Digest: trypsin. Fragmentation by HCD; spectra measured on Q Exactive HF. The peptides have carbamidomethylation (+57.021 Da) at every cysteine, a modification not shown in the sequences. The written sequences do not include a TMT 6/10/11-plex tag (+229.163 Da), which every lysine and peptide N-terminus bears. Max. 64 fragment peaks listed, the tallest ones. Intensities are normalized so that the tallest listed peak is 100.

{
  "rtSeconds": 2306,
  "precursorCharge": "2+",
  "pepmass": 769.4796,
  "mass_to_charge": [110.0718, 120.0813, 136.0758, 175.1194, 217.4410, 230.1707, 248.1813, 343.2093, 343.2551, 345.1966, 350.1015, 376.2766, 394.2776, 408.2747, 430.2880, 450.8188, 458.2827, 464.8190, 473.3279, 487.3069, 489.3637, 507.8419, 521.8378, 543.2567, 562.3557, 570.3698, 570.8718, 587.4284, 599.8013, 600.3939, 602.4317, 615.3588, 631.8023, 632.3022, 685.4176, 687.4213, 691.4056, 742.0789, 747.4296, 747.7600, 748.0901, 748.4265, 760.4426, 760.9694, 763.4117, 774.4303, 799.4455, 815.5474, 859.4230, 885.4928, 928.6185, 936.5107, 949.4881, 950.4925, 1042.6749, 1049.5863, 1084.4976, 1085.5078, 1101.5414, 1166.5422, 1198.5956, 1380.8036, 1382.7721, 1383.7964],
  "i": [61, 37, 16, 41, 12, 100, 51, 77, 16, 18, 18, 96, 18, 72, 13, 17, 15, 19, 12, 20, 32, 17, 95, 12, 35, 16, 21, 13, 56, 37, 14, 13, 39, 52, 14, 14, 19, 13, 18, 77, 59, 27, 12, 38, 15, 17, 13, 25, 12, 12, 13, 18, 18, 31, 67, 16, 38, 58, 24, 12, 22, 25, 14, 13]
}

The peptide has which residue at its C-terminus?
That is lysine (K).

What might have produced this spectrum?
DLLNNHILK
Confidence in the match: 0.99
Also possible: nothing close

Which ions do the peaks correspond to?
y1: 376.2766
y2: 489.3637
b1: 345.1966
b2: 458.2827
b4: 685.4176
b5: 799.4455
b6: 936.5107
b7: 1049.5863
a2: 430.2880
parent-17^2: 760.9694
imm H: 110.0718
cleaved tag: 230.1707
Probably co-isolated: LSGISM[+15.9949]DVAVPENTGQDPAR (3+), giving y1 175.1194, y3 343.2093, b3 487.3069, b4 600.3939, b5 687.4213, b7 949.4881, y10 1084.4976